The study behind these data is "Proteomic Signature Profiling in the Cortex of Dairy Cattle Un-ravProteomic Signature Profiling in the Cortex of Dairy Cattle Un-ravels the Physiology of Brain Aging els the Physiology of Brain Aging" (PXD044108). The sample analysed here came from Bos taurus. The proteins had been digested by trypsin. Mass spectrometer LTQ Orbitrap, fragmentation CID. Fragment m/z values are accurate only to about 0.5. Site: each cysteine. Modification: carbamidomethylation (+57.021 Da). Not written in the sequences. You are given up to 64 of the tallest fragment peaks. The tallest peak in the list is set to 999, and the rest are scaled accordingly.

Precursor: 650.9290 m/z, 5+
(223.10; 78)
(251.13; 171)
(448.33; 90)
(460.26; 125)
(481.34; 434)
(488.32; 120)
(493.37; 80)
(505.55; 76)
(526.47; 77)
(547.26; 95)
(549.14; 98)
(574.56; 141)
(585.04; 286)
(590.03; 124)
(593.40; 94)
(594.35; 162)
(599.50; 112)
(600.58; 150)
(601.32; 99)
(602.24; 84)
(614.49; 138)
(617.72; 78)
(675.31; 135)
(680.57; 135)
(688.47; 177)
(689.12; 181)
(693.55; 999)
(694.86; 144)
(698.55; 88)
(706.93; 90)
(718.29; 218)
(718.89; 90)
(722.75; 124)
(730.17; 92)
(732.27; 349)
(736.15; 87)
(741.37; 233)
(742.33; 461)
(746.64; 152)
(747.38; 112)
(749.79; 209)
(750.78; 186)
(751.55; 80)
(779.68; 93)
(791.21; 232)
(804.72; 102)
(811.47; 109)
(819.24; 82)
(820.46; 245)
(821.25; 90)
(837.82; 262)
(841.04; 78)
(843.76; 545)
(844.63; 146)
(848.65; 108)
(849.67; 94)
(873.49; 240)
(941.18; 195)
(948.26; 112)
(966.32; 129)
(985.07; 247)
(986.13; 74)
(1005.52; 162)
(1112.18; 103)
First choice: HLDDLKGTFAALSELHCDKLHVDPEN(deam)FK, 70%; HLDDLKGTFAALSELHCDKLHVDPENFK selected as M+1, 15%
Either deamidation, or the instrument picked a heavier isotope.
Protein match: Hemoglobin subunit beta (HBB, P02070) | Protein positions: 76-103 | Precursor neutral mass: 3249.609 Da
Peaks accounted for (first sequence):
mz,ion
223.10,a2
251.13,b2
481.34,b4
594.35,b5
614.49,y10²⁺
742.33,y19³⁺
820.46,y13²⁺
843.76,y22³⁺
985.07,y16²⁺